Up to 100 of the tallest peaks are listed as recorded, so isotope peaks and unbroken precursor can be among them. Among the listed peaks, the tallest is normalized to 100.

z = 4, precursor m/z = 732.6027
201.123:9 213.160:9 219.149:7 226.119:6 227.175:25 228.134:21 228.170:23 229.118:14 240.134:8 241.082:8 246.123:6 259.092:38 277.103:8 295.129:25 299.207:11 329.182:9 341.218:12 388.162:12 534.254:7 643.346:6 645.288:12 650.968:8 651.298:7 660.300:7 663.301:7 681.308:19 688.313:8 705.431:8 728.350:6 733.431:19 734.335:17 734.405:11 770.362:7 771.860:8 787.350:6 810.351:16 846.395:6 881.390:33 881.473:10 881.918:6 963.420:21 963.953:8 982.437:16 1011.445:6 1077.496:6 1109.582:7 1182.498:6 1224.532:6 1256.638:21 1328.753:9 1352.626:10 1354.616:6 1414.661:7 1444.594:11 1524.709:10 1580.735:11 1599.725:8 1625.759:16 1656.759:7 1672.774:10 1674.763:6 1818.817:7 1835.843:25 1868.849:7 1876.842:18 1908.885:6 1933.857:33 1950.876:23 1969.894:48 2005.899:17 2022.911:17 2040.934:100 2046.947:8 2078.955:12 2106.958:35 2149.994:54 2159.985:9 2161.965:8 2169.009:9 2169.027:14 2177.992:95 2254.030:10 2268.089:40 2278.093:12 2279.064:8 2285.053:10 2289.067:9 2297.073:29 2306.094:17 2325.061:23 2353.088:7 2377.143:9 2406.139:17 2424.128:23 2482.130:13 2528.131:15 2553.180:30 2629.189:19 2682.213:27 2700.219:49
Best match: VKATAGDTH(+57.02)LGGEDFDNRLVNHFVEE
Estimated probability: 20%
Also possible: VKATAGDTHLGGEDFD(+57.02)NRLVNHFVEE (5%); VKATAGDTHLGGED(+57.02)FDNRLVNHFVEE (5%); VKATAGDTHLGGE(+57.02)DFDNRLVNHFVEE (5%); anything else (65%)
The fragments leave the site open.
Neutral mass: 2926.382 Da
Fragment ions for the leading candidate: 228.134 (int. LGG); 228.170 (b2); 259.092 (y2-H2O); 277.103 (y2); 299.207 (b3); 643.346 (b7); 660.300 (y5); 728.350 (precursor-NH3++++); 770.362 (b15-NH3++); 1256.638 (y10); 1414.661 (y25++); 1876.842 (y16); 2268.089 (b21); 2285.053 (y19); 2528.131 (y22); 2629.189 (y23); 2682.213 (y24-H2O); 2700.219 (y24)

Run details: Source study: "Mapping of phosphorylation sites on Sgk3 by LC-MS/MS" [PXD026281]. Sample organism: Homo sapiens. Sample details: strain: HEK 293T cells (expression host); material: purified recombinant Sgk3 protein; extract: GluC digest. Proteolysis: Glu-C. The spectra were recorded on Q Exactive. Where isotope peaks gave a fragment's charge, it was converted to its singly charged m/z.